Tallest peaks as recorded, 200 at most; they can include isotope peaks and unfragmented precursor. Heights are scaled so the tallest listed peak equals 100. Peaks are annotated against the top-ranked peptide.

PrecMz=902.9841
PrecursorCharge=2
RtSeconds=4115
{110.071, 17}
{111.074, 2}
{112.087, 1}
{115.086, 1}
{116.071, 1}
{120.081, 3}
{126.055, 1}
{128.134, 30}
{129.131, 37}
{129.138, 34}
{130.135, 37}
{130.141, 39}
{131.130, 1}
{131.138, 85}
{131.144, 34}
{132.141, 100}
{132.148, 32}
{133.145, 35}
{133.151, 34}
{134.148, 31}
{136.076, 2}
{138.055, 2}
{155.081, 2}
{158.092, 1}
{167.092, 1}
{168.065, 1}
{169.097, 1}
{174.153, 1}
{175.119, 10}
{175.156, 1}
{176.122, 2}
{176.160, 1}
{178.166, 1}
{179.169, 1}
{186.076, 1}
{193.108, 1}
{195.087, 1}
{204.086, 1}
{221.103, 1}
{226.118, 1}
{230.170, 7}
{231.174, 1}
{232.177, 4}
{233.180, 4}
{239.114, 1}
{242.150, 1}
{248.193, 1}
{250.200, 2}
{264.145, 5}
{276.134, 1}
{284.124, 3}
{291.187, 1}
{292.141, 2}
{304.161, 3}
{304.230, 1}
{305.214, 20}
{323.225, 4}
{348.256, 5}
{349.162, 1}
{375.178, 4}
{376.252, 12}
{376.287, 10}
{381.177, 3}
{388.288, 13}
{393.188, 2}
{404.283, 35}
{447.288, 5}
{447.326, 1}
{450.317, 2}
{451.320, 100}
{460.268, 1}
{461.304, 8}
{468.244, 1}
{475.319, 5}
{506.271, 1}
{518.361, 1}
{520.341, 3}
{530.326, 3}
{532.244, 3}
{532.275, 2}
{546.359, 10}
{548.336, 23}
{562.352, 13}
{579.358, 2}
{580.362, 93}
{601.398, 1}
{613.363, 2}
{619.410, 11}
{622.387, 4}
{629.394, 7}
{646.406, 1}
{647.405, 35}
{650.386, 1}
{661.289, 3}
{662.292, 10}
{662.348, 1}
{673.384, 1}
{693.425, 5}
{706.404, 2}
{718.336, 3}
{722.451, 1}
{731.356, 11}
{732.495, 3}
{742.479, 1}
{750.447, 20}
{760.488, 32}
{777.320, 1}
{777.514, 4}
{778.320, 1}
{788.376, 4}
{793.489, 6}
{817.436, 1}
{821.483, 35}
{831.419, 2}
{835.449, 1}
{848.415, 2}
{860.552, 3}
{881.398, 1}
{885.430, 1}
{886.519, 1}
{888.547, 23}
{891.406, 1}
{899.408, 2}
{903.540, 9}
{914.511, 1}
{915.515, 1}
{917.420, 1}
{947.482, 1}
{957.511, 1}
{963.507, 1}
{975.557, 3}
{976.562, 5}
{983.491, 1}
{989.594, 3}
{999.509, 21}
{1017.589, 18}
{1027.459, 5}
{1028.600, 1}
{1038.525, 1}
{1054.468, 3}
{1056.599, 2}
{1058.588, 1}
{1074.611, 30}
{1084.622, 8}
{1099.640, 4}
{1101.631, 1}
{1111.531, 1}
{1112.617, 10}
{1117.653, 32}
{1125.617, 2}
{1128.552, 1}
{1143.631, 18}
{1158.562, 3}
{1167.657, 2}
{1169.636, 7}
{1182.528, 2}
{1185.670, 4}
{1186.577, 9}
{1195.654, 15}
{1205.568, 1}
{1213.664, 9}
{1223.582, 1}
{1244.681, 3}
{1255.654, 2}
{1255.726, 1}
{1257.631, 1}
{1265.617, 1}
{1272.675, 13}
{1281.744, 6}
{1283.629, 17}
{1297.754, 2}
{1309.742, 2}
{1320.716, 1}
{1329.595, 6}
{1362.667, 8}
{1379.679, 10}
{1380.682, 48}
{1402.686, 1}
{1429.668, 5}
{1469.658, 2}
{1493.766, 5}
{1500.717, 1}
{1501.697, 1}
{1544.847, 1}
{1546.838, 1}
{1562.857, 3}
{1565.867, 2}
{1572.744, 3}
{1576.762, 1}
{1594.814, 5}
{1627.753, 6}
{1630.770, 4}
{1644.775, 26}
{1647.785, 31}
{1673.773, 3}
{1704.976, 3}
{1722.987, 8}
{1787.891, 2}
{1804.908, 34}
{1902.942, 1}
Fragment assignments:
reporter 128.134
reporter 129.131
reporter 129.138
reporter 130.135
reporter 130.141
reporter 131.138
reporter 131.144
reporter 132.141
reporter 132.148
reporter 133.145
reporter 133.151
reporter 134.148
internal-LQ 242.150
cleaved tag 305.214
a1 376.287
b1 404.283
y1 451.320
b2 461.304
a3 520.341
b3-H2O 530.326
b3 548.336
y2-H2O 562.352
y2 580.362
a4 619.410
b4-H2O 629.394
b4 647.405
y3 731.356
a5 732.495
b5-H2O 742.479
b5 760.488
y4 788.376
a6 860.552
b6 888.547
y5-H2O 899.408
y5 917.420
a7 989.594
b7 1017.589
y6-H2O 1027.459
b8-H2O 1056.599
b8 1074.611
y7 1158.562
y8 1257.631
Interpretation: [TMTpro]-VGSVLQEGC[Trioxidation]EK[TMTpro] (90%)
PTMs: a TMTpro tag on the N-terminus, trioxidation on C9 and a TMTpro tag on K11; Cleavages seen: 10 of 10; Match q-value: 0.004; Protein: Succinate dehydrogenase [ubiquinone] flavoprotein subunit, mitochondrial (Sdha, Q920L2); Protein positions: 520-530

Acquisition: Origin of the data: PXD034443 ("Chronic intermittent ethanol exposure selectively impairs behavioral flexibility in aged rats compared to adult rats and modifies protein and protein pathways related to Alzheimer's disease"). Sample: Rattus norvegicus. Sample conditions: material: hippocampus; time: aged (70 weeks old at start); tmt mix: ethanol gavage and water gavage rats; fraction: 22. The digesting enzyme was trypsin. Source instrument: Q Exactive HF.